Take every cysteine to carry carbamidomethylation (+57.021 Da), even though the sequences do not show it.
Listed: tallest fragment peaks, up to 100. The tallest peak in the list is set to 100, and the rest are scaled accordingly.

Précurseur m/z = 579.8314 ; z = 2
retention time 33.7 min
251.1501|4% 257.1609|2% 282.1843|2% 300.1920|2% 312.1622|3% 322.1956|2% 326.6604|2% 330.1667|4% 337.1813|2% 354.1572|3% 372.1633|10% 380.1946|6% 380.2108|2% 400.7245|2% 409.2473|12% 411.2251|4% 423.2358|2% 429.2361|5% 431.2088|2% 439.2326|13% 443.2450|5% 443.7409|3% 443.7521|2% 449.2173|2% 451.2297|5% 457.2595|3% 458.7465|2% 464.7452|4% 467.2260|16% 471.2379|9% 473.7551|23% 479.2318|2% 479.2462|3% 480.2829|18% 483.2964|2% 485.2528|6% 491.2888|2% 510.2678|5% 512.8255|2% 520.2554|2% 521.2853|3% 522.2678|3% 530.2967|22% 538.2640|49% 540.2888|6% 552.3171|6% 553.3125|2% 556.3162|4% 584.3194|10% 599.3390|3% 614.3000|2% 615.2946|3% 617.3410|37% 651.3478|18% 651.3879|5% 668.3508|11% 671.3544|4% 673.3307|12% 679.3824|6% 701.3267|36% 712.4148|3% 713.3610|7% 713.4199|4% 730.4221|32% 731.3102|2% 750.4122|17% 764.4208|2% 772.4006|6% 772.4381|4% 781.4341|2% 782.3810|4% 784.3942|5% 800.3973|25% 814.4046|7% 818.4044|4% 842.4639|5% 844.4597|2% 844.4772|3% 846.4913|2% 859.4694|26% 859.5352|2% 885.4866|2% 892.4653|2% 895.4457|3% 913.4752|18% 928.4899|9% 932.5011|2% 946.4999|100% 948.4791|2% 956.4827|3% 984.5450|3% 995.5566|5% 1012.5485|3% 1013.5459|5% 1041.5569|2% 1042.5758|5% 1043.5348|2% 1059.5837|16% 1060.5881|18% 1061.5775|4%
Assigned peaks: no ion series assigned
Rank 1: no confident match
Measured neutral mass: 1157.648 Da

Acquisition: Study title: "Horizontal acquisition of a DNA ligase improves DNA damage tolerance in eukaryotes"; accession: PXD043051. The biological material was derived from Adineta vaga. Recorded for this sample: material: whole animal soluble protein extract. Digestion enzyme: trypsin. The instrument in this experiment was timsTOF Pro.